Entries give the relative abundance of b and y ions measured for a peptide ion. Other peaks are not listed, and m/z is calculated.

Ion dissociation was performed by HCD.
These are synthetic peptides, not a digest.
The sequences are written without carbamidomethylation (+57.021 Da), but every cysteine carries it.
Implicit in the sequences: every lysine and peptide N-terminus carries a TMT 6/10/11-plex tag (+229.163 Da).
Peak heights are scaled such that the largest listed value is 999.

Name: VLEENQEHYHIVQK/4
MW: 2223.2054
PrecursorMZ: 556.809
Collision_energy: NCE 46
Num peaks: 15
329.239 999 b1+
376.276 829 y1+
442.323 819 b2+
504.334 779 y2+
571.365 779 b3+
574.300 40 b12+++
603.403 539 y3+
604.809 170 b8++
686.341 30 b9++
700.408 340 b4+
716.487 180 y4+
814.451 210 b5+
853.546 60 y5+
942.509 150 b6+
1071.552 330 b7+

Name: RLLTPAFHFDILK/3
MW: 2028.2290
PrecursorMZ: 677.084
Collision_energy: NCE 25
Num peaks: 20
376.276 430 y1+
441.292 40 b6++
489.360 410 y2+
501.303 290 y6++
514.826 190 b7++
574.837 70 y7++
583.356 999 b8++
602.444 290 y3+
656.890 649 b9++
658.882 50 y9++
709.406 40 y10++
714.404 789 b10++
717.471 539 y4+
770.945 390 b11++
822.490 40 y12++
827.488 350 b12++
864.539 480 y5+
881.577 40 b6+
1001.598 40 y6+
1028.645 230 b7+

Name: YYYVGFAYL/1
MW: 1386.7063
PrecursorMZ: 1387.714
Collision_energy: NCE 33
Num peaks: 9
295.165 30 y2+
393.234 490 b1+
556.297 759 b2+
719.360 999 b3+
818.429 450 b4+
875.450 490 b5+
1022.518 350 b6+
1093.556 260 b7+
1256.619 60 b8+